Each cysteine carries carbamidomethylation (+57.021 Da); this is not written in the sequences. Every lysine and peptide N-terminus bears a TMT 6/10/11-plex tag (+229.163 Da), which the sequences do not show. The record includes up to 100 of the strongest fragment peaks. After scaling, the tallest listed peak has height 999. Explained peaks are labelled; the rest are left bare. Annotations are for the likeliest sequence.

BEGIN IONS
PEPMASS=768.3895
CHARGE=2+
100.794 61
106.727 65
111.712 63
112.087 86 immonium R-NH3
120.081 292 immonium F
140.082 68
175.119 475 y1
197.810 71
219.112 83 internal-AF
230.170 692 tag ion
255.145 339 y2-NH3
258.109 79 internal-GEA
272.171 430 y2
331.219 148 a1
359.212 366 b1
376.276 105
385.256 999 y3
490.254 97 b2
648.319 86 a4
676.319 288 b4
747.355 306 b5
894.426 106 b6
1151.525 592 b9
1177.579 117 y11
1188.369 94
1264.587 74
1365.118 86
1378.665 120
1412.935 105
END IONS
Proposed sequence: EMGEAFAADIPR 0.99
Modifications: only the fixed ones | Precursor error: -0.5 ppm | Bonds covered: 8 of 11 | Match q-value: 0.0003 | Source protein: AP-2 complex subunit alpha-1 (AP2A1, O95782) | Residues: 142-153 | Precursor neutral mass: 1534.764 Da | Stretches of unproven order: G3-E4, A7-D9

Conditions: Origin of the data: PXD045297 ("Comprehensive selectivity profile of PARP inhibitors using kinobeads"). The sample was obtained from Homo sapiens. Conditions of this sample: material: lysate mix of HEK293, K-562, HepG2 cells and placenta; method: kinobeads pull-down, TMT labelled. Proteolysis was carried out with trypsin.